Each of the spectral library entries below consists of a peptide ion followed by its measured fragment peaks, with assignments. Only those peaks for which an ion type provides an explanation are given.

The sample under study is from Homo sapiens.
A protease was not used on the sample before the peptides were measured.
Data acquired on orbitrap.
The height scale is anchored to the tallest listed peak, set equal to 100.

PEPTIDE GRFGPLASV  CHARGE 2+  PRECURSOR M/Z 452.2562
671.398; 100 [a(7)]
600.361; 72 [a(6)]
628.356; 46 [b(6)]
205.118; 44 [y(2)]
699.393; 41 [b(7)]
118.086; 34 [y(1)]
758.431; 29 [a(8)]
418.220; 19 [b(4)]
120.081; 18 [imm(F)]
768.414; 15 [b(8)-H2O]
786.426; 11 [b(8)]
214.130; 8 [b(2)]
197.103; 7 [b(2)-NH3]
258.141; 7 [b(5)++]
187.108; 6 [y(2)-H2O]
611.329; 4 [b(6)-NH3]
443.249; 3 [prec-H2O++]
314.682; 3 [b(6)++]
Reliability: 0.99

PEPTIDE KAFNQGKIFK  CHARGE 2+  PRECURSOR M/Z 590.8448
129.102; 100 [y(1)-H2O]
120.081; 33 [imm(F)]
147.113; 25 [y(1)]
294.181; 24 [y(2)]
1052.589; 21 [y(9)]
130.086; 18 [y(1)-NH3]
774.426; 17 [b(7)]
981.552; 16 [y(8)]
834.483; 12 [y(7)]
869.497; 11 [b(8)-H2O]
243.109; 11 [NQ internal]
1180.689; 9 [prec]
646.330; 8 [b(6)]
887.509; 8 [b(8)]
629.303; 8 [b(6)-NH3]
191.118; 7 [AF-CO internal]
757.399; 6 [b(7)-NH3]
329.197; 6 [b(3)-H2O]
444.224; 6 [b(4)-NH3]
572.284; 6 [b(5)-NH3]
183.113; 5 [b(2)-NH3]
720.442; 5 [y(6)]
186.123; 5 [GK internal]
347.208; 5 [b(3)]
200.139; 5 [b(2)]
182.129; 5 [b(2)-H2O]
703.412; 5 [y(6)-NH3]
314.183; 5 [QGK internal]
407.265; 4 [y(3)]
859.515; 4 [a(8)]
262.119; 4 [FN internal]
428.226; 4 [NQGK internal]
300.131; 4 [NQG internal]
390.177; 4 [FNQ internal]
219.113; 4 [AF internal]
817.456; 4 [y(7)-NH3]
461.251; 3 [b(4)]
Reliability: 0.99